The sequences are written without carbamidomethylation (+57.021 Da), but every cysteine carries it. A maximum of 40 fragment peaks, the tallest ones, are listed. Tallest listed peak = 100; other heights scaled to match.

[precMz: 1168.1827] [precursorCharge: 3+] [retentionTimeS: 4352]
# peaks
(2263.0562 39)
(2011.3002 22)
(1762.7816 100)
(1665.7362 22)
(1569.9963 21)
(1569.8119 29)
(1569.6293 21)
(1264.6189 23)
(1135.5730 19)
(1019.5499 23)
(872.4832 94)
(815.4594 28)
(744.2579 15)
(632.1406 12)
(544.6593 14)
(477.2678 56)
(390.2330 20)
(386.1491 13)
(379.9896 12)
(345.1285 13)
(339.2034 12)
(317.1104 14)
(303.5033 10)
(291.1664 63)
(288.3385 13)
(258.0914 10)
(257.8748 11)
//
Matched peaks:
y16: 1762.7816
y9: 872.4832
y3: 291.1664
y5: 477.2678
y8: 815.4594
y10: 1019.5499
y15: 1665.7362
y4: 390.2330
int(PCQNED): 744.2579
int(NDS): 317.1104
int(QPC): 386.1491
int(PLQ): 339.2034
int(PC): 258.0914
Proposed peptide: DGFTNDSEAVFSDLNQPCQNEDFGPLQSVGSK (highly likely)
Modifications: only the fixed ones; Formula: C148H220N40O57S; Theoretical neutral mass: 3501.5267 Da; Intensity explained: 65%; Cleavages seen: 8 of 31; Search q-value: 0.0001; Protein's organism: Schistosoma mansoni; Precursor neutral mass: 3501.526 Da

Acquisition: The analysed material came from Schistosoma mansoni. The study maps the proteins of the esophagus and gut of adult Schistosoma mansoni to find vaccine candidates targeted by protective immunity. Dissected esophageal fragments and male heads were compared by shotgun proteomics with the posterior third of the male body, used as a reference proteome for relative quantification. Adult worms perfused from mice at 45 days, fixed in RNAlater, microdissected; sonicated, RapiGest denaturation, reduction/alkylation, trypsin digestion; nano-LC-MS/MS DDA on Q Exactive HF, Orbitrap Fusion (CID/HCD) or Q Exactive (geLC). The sample: material: esophageal fragment; time: adult, 45 days after mouse infection. Enzyme used for proteolysis: trypsin.